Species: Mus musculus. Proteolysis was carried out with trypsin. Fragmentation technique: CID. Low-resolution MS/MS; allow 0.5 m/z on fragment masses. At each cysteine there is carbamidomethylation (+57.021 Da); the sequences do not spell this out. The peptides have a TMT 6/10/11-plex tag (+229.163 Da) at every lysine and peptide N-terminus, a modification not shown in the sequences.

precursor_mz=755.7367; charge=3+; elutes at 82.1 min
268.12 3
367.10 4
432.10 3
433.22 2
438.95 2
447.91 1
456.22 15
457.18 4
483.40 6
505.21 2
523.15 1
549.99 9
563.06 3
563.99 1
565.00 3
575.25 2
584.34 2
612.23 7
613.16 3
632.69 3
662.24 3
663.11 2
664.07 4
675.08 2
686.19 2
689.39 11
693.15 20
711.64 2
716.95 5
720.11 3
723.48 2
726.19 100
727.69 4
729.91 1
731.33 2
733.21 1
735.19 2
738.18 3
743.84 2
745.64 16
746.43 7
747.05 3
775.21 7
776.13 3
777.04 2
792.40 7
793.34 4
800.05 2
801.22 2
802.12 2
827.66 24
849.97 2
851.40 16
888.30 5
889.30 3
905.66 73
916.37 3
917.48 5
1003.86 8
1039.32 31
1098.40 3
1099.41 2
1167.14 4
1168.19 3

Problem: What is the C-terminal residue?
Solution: It is alanine (A).

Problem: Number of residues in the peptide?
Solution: Peptide length = 19 residues.

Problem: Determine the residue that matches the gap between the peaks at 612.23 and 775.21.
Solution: It works out to 162.98, which fits tyrosine (Y) (residue mass 163.06).

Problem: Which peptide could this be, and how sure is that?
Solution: EATESFASDPILYRPVAVA, 0.99

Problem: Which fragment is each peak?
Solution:
456.22	y5
457.18	y5 isotope
549.99	y10^2
612.23	y6
613.16	y6 isotope
632.69	b10^2
686.19	y13^2
689.39	b11^2
745.64	b12^2
747.05	b5
775.21	y7
776.13	y7 isotope
827.66	b13^2
888.30	y8
889.30	y8 isotope
905.66	b14^2
1039.32	b17^2
1098.40	y10
1099.41	y10 isotope

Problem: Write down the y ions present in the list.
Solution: y5, y6, y7, y8, y10 and y13.

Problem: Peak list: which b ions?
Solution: b5, b10, b11, b12, b13, b14 and b17.

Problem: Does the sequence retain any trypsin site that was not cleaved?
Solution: No site was missed.